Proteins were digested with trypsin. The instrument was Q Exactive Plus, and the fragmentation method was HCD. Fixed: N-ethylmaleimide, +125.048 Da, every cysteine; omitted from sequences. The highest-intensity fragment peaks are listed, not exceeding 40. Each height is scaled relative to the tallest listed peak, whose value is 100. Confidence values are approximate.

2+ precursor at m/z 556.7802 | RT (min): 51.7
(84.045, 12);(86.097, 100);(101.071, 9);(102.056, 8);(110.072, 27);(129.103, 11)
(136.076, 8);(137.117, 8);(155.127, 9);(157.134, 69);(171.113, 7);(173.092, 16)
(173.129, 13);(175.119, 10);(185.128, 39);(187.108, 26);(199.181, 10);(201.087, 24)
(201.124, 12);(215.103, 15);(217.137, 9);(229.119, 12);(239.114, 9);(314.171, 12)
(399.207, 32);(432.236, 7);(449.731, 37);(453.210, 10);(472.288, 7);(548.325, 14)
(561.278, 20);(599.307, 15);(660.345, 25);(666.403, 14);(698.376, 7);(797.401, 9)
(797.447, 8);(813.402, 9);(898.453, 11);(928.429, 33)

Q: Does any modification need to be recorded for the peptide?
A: Negative.

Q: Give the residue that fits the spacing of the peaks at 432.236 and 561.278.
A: Observed difference: 129.042. Matching residue: glutamate (E). Residue mass: 129.043.

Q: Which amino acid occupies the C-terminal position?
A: It is arginine (R).

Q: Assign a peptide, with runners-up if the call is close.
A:
* DVTHVEWAR, 99%

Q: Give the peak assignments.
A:
84.05	immonium E-H2O
102.06	immonium E
110.07	immonium H
175.12	y1
187.11	a2
215.10	b2
399.21	y6 2+
432.24	y3
449.73	y7 2+
453.21	b4
561.28	y4
660.35	y5
797.40	y6
898.45	y7

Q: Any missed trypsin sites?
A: Count: 0.

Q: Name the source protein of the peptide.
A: Adenylyl cyclase-associated protein (capt, Q9VPX6), residues 494 to 502.